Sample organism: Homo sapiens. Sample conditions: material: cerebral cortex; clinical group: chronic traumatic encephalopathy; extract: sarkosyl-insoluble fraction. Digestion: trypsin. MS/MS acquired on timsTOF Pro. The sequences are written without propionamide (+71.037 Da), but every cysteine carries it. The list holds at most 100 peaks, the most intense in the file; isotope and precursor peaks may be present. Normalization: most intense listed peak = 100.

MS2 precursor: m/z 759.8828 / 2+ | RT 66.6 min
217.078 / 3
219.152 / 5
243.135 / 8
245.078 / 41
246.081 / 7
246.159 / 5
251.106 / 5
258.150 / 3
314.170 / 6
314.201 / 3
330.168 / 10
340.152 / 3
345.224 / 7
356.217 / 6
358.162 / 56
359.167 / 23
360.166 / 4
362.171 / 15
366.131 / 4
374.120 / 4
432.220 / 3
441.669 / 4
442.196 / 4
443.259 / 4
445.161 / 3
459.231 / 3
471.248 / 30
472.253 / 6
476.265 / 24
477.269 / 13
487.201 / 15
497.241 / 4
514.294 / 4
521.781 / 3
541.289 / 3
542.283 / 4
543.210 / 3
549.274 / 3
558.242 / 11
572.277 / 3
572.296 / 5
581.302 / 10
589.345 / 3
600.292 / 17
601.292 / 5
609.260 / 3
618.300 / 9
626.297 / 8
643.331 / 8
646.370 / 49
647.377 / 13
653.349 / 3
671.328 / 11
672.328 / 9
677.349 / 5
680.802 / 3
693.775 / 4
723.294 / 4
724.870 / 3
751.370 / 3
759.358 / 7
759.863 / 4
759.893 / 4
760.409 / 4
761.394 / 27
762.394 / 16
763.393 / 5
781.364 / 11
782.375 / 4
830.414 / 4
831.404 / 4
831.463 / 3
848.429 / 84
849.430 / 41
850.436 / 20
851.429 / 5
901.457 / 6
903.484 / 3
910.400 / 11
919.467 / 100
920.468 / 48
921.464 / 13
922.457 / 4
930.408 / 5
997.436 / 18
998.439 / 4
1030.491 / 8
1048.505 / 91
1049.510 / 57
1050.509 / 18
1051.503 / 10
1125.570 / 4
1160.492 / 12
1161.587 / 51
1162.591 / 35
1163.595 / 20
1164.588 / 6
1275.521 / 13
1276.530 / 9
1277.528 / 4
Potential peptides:
1. DEILEASDGIMVAR	high
Molecular formula: C63H107N17O24S
Calculated monoisotopic mass: 1517.7396 Da
Bond coverage: 10 of 13
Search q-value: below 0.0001
Observed mass: 1517.751 Da
Specificity: one end was not made by the enzyme
Annotation:
217.078: a2
243.135: internal EI
245.078: b2
246.081: b2 13C
246.159: y2
314.170: internal LEA
330.168: a3
340.152: b3-H2O
345.224: y3
356.217: internal EIL
358.162: b3
359.167: b3 13C
459.231: y4-NH3
471.248: b4
472.253: b4 13C
476.265: y4
477.269: y4 13C
572.296: y11-H2O++
581.302: y11++
589.345: y5
600.292: b5
601.292: b5 13C
643.331: a6
646.370: y6
647.377: y6 13C
671.328: b6
672.328: b6 13C
751.370: prec-NH3++
830.414: y8-H2O
831.404: y8-NH3
848.429: y8
849.430: y8 13C
850.436: y8 13C2
901.457: y9-H2O
919.467: y9
920.468: y9 13C
921.464: y9 13C2
930.408: b9
1030.491: y10-H2O
1048.505: y10
1049.510: y10 13C
1050.509: y10 13C2
1051.503: y10 13C3
1161.587: y11
1162.591: y11 13C
1163.595: y11 13C2
1164.588: y11 13C3